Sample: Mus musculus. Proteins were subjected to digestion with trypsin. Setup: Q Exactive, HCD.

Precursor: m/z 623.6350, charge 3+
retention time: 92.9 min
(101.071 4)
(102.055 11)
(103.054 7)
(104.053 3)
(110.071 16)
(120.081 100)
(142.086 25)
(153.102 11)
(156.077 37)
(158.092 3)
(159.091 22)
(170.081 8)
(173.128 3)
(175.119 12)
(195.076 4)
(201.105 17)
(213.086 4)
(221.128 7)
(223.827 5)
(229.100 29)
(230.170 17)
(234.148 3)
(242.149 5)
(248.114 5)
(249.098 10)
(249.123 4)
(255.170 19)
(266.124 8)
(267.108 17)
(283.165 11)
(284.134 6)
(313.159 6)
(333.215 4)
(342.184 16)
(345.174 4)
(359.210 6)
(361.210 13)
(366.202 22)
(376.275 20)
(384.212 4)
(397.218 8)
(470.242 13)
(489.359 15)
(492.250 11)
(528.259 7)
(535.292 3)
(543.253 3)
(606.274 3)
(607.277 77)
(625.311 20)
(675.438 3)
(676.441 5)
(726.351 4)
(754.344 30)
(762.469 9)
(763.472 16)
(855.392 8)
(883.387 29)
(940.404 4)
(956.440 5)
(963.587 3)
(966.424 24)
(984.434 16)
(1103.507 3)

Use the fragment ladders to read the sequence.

The precursor at m/z 623.6350, charge 3+, has a neutral mass of 1867.883 Da.

y series (read from the C-terminus; start 19.018, water plus a proton):
y1 156.077: +137.059 = H
y2 284.134: +128.057 = Q
y3 397.218: +113.084 = L/I
y4 528.259: +131.041 = M
y5 625.311: +97.052 = P
Spacing between the final y ion and MH+: 1243.58 = residues left unassigned

From the N-terminus, the b series, with one proton (1.007) as its origin:
b1 361.210: +360.203 = M with the terminal +229.16
b2 492.250: +131.040 = M
b3 607.277: +115.027 = D
b4 754.344: +147.067 = F
b5 883.387: +129.043 = E
b6 984.434: +101.047 = T

The complement of y 625.311 lies 260.15 from b 984.434: a gap consistent with F + L/I

These steps get as far as [TMT6plex]-MMDFET[260.15]PMLQH, leaving the gaps open. L = Leu or Ile.

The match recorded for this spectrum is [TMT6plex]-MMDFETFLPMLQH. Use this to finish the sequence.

260.15 = FL (calculated 260.152)
Total: 1867.887 Da calculated, 1867.883 Da from the precursor.

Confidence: 0.99
Assigned peaks:
  156.077 y1
  284.134 y2
  397.218 y3
  528.259 y4
  625.311 y5
  313.159 y5++
  361.210 b1
  492.250 b2
  607.277 b3
  754.344 b4
  883.387 b5
  984.434 b6
  266.124 y2-H2O
  267.108 y2-NH3
  966.424 b6-H2O
  333.215 a1
  726.351 a4
  855.392 a5
  956.440 a6
  201.105 internal-PM-CO
  221.128 internal-TF-CO
  229.100 internal-PM
  242.149 internal-LQ
  249.123 internal-TF
  342.184 internal-LPM
  470.242 internal-PMLQ
  101.071 Imm-Q
  102.055 Imm-E
  104.053 Imm-M
  110.071 Imm-H
  120.081 Imm-F
  230.170 tag ion